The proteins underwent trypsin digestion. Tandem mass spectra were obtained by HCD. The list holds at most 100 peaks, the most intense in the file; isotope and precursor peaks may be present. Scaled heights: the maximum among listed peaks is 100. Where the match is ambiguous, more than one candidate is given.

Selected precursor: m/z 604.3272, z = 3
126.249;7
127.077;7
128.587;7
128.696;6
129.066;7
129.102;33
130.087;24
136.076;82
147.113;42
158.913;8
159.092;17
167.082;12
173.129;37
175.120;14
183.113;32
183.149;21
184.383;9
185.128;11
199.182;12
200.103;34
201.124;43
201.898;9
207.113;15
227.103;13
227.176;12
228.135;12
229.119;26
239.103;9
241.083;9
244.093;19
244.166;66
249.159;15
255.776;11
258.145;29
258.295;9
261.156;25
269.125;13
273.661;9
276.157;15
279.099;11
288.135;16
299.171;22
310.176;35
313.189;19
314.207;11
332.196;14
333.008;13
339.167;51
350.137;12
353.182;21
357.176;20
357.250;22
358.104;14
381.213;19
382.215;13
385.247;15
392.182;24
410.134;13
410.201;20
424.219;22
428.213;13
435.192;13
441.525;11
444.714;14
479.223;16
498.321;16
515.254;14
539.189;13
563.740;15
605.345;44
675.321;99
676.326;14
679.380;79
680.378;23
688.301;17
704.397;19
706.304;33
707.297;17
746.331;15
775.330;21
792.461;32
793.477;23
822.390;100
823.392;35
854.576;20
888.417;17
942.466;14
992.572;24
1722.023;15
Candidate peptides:
- QDIYDAISLLAQVAYK | 0.99
Formula: C83H131N19O26 | Calculated mass: 1809.9513 Da | Intensity explained: 32% | Bond coverage: 9 of 15 | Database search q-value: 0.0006 | Neutral mass: 1809.960 Da | Order not fixed by the main ion series: Q1-D2, Y4-A6, S8-L9, A11-V13
Labelled peaks:
  129.10 y1-H2O
  130.09 y1-NH3
  136.08 Y immonium
  147.11 y1
  244.09 b2
  299.17 internal AQV
  310.18 y2
  313.19 internal LAQ
  314.21 internal ISL
  339.17 b3-H2O
  350.14 internal YDA
  357.18 b3
  381.21 y3
  385.25 internal AISL
  392.18 internal DIY
  679.38 y6
  680.38 y6 isotope
  706.30 b6
  792.46 y7
  888.42 b8-H2O
  992.57 y9